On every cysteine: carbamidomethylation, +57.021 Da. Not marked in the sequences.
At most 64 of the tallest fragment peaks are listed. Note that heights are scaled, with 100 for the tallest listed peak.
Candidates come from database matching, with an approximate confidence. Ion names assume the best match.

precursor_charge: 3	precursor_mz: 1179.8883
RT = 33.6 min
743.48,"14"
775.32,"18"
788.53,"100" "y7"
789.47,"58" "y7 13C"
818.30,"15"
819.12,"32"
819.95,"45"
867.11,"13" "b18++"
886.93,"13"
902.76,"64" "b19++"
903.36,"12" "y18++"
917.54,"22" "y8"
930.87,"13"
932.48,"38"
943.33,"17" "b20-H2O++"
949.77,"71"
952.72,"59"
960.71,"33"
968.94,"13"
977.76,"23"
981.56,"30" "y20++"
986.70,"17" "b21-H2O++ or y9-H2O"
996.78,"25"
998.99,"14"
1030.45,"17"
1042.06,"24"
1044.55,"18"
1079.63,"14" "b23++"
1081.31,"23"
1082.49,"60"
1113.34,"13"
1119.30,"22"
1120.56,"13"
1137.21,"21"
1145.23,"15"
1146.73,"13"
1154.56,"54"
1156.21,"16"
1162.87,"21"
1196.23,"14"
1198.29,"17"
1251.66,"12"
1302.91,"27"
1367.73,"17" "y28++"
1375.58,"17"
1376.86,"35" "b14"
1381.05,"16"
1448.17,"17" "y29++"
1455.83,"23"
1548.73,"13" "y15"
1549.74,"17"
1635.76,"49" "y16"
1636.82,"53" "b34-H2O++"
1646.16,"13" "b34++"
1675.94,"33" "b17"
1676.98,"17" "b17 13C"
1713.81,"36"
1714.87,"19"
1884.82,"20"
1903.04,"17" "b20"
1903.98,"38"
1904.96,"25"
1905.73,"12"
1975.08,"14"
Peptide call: AGSVDTLCGEEGSISIVGAVSPAGGDFSEPVTENTK, high, 90%
Modified residues: only the fixed ones
Backbone bonds with an ion: 13 of 35
Protein match: V-type ATP synthase alpha chain (atpA, A0AAC9QWM9)
Position in protein: 377-412
Protein's organism: Eubacterium limosum
Stretches of unproven order: A1-L7, G9-I14, S15-I16, P22-A23, G24-S28, P30-N34, T35-K36

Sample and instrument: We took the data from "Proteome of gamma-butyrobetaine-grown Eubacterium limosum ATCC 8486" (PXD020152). Sample origin: Eubacterium limosum. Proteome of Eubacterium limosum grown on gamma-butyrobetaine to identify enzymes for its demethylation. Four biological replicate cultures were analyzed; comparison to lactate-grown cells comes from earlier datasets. Sample conditions: strain: ATCC 8486; genome: CP019962.1; material: cells; treatment: gamma-butyrobetaine as growth substrate; dose: 50 mM; medium: defined anaerobic low salt medium. Proteolysis was carried out with trypsin. The data come from Orbitrap Fusion. Fragment m/z values are accurate only to about 0.5.